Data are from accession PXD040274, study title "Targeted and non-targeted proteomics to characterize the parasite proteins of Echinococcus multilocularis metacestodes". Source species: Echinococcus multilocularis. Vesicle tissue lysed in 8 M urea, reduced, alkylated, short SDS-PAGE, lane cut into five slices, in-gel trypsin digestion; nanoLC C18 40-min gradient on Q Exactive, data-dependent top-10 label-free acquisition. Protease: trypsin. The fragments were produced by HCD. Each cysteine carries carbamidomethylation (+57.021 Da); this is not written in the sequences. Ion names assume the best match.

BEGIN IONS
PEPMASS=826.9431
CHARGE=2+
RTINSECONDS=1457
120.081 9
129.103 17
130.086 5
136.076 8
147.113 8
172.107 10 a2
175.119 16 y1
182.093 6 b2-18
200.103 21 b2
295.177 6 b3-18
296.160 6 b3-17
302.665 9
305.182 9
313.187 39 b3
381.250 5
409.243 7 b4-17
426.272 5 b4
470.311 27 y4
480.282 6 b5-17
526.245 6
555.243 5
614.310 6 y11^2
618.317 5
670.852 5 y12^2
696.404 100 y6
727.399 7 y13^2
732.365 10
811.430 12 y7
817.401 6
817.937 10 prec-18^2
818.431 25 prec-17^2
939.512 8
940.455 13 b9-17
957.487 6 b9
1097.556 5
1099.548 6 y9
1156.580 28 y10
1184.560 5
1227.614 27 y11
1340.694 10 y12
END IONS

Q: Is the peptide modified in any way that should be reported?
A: No, none to report.

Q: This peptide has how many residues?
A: The peptide is 15 residues long.

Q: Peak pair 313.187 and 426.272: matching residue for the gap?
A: gap=113.085; residue=leucine or isoleucine (L/I); residue mass=113.084

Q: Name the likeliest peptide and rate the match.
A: QALLAGCKDPEPVVR (prob. 99%)